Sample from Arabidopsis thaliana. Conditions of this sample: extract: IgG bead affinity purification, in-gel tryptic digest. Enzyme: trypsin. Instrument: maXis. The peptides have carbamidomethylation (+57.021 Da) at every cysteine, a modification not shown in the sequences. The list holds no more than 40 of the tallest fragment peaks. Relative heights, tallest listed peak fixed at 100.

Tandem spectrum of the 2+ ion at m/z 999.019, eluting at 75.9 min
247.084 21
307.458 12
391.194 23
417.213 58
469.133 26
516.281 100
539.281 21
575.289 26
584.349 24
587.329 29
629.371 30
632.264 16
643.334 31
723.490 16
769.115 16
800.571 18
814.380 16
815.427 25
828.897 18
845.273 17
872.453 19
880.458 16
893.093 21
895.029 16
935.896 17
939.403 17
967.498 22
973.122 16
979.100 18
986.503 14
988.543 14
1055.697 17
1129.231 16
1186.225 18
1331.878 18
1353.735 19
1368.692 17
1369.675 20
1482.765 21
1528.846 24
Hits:
1. [+42.0106]-IFNVLGEPVDNLGPVDTR 40%
Neutral mass: 1996.023 Da
Annotated peaks: 391.194 y3 +DTR, 986.503 y9, 1368.692 y13, 417.213 b3 +[+42.0106]-IFN, 516.281 b4 +V, 629.371 b5 +L, 815.427 b7 +GE, 539.281 internal-PVDNL